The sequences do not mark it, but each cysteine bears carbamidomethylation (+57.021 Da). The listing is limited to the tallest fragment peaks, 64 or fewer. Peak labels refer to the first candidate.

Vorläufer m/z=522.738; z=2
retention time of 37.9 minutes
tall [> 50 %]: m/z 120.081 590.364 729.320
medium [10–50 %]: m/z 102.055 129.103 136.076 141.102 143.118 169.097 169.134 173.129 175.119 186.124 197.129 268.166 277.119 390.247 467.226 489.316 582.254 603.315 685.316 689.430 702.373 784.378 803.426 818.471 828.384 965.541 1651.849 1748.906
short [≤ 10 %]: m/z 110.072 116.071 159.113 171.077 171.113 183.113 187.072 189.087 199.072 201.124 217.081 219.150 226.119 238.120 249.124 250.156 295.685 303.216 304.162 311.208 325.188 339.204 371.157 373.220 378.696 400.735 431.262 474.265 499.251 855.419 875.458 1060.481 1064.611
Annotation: y1 175.119, y2 304.162, y3 467.226, y4 582.254, y5 729.320, y6 828.384, b2 217.081, b2-H2O 199.072, a1 102.055, a2 189.087, imm(F) 120.081, imm(Y) 136.076
Top hit: ESVFDYER
Assignment confidence: near certain, 99%
Matched intensity: 30%
Cleavages seen: 6 of 7
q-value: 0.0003
From protein: Chromosome partition protein Smc (smc, S5ZNC9)
Measured neutral mass: 1043.461 Da

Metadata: Proteins were proteolysed with trypsin. Instrument | Q Exactive.